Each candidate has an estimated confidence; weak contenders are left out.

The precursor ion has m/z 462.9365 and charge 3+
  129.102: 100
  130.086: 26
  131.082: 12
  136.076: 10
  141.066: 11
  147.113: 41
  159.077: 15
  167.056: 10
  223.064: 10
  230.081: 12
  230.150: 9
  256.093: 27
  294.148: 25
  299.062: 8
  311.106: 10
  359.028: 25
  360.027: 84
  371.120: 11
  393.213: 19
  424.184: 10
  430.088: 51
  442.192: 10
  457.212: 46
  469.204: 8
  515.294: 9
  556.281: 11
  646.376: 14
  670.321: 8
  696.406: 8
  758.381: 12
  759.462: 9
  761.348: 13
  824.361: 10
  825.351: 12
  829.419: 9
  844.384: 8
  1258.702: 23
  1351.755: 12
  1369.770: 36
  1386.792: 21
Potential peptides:
1) KEIVVDRPRPR with a sodium ion in place of a proton (+21.982 Da); the site is not settled (long shot, 35%)
Peak assignments: y10+ at 1258.702 | b3+ at 393.213 | precursor+ at 1386.792

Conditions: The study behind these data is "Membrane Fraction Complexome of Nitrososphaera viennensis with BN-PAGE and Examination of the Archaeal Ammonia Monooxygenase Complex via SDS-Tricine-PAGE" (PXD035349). This one is from Nitrososphaera viennensis EN76. Experimental condition: strain: EN76; material: membrane fraction; medium: freshwater medium with ammonium chloride and pyruvate; setting: continuous bioreactor culture; extract: n-dodecyl-beta-D-maltoside solubilised membrane proteins, gel bands. Digestion enzyme: trypsin. The experiment used Q Exactive HF as its mass spectrometer. Processing: isotope clusters collapsed and converted to charge 1; other peaks left as measured.